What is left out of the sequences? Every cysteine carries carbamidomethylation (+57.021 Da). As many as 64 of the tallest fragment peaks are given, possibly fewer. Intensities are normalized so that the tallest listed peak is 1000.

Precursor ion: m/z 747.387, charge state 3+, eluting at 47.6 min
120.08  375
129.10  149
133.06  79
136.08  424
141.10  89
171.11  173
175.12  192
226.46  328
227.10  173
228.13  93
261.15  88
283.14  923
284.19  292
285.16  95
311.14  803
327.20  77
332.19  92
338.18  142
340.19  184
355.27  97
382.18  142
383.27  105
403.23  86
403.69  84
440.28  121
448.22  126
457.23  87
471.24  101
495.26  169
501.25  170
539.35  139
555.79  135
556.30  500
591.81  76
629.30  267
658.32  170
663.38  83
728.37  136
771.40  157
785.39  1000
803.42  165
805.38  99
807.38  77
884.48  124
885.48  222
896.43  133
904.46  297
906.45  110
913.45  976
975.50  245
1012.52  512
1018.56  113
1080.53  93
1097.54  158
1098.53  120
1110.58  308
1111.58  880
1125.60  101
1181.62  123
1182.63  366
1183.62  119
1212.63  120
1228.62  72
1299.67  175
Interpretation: VAIVGVGNCASSLVQGVQYYR
ID confidence: very high, 99%
Other contenders: none
Monoisotopic mass: 2239.1419 Da
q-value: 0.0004
Observed mass: 2239.139 Da
Order not shown by the fragments: V1-A2, G7-A10
Peak assignments: imm(Y) 136.08; b2 171.11; y1 175.12; b3 284.19; internal VQG 285.16; y2 338.18; a4 355.27; b4 383.27; b5 440.28; y7(2+) 457.23; y3 501.25; b6 539.35; y4 629.30; y5 728.37; y6 785.39; y7-NH3 896.43; y7 913.45; y8 1012.52; b12-H2O 1097.54; b12-NH3 1098.53; y9 1125.60; y10 1212.63; b13 1228.62; y11 1299.67

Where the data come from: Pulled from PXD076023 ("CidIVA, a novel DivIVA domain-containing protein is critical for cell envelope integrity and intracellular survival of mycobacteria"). Recorded for this sample: organism: Mycobacterium smegmatis; material: cell lysate immunoprecipitate; treatment: anti-FLAG pull-down; time: 12 h growth. The digest was prepared with trypsin. Mass spectrometer orbitrap, fragmentation HCD.